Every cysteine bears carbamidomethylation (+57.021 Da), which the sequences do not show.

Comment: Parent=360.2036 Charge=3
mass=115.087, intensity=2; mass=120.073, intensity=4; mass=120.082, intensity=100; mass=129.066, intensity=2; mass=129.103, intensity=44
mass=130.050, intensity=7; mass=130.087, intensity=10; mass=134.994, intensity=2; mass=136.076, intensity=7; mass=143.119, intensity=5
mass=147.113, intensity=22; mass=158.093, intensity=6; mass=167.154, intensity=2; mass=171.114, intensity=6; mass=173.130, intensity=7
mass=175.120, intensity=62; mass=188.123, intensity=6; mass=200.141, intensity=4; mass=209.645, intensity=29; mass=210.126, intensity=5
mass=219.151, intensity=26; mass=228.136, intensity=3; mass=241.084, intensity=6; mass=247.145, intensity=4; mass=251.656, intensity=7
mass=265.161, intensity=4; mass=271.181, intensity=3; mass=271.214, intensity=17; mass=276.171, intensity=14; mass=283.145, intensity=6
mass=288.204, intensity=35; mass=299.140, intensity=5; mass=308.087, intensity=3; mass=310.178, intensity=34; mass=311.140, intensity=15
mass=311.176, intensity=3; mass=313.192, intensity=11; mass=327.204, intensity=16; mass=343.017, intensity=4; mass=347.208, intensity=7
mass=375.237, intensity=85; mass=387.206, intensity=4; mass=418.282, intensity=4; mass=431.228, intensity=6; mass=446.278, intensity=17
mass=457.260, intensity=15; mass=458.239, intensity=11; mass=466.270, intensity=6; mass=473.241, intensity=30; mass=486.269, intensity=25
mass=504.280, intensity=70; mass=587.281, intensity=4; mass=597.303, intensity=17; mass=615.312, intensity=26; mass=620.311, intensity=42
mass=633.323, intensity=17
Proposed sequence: FKAVEESLR
Confidence: 99%
Matched intensity: 55% | Cleavages seen: 8 of 8 | Protein match: Fatty-acid amide hydrolase 2 (FAAH2, Q6GMR7) | Precursor neutral mass: 1077.589 Da | Stretches of unproven order: none
Interpreted peaks: y1 (175.120); y2 (288.204); y3 (375.237); y3^2 (188.123); y4 (504.280); y5 (633.323); y8^2 (466.270); b2 (276.171); b3 (347.208); b4 (446.278); y1-NH3 (158.093); y4-H2O (486.269); y5-H2O (615.312); y8-H2O^2 (457.260); a4 (418.282); internal AV-CO (143.119); internal AV (171.114); internal KA (200.141); imm. F (120.082)

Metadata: Origin (species): Homo sapiens. The protease used was trypsin. Precursor fragmentation: HCD.